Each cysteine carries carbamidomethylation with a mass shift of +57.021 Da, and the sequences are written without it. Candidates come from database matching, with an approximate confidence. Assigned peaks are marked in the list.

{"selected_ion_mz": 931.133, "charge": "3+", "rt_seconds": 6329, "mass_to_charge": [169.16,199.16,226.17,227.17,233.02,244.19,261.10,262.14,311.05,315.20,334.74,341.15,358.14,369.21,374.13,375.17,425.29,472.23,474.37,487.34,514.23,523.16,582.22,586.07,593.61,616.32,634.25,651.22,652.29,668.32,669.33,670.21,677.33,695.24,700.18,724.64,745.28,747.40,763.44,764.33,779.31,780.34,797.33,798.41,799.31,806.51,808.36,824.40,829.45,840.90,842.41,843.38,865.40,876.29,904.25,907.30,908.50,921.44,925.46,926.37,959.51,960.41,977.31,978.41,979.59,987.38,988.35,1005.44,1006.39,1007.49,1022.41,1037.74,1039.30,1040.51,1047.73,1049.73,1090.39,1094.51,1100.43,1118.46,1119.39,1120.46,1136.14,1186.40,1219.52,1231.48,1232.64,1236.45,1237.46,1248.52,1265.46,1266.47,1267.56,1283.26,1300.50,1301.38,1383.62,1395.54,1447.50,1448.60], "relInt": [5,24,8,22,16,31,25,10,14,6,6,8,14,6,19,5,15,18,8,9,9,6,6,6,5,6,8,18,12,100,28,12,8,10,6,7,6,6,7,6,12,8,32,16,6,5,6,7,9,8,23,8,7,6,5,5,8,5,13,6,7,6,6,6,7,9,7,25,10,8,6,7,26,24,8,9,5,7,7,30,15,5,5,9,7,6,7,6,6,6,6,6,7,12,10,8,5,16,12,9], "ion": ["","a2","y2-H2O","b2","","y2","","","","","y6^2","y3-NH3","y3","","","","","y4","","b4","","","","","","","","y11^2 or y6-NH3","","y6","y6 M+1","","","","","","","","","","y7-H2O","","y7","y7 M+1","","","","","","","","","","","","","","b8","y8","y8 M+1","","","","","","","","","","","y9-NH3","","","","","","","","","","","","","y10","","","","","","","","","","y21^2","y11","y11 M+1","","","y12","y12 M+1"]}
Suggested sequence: ILPYLGTYFYIFNM(ox)NQEPVNNPK (99%)
Modified residues: oxidation on M14
Elemental formula: C132H191N29O36S
Calculated mass: 2790.3727 Da
From protein: ABC transporter, substrate-binding protein, family 5 (HMPREF0389_00804, D6GQ29)
Residues: 288-310
Species: Filifactor alocis
Precursor neutral mass: 2790.377 Da
Order not shown by the fragments: P3-Y4, L5-Y8, F9-I11, M14-N15, P18-V19, P22-K23

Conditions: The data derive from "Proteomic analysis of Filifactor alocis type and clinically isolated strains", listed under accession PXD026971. The material is from Filifactor alocis. Sample details: material: cells; medium: fastidious anaerobe agar; time: 3 days; extract: tryptic digest (PreOmics iST). The protease here was trypsin. Instrument and fragmentation method: Orbitrap Fusion, HCD. Fragment m/z values are accurate only to about 0.5.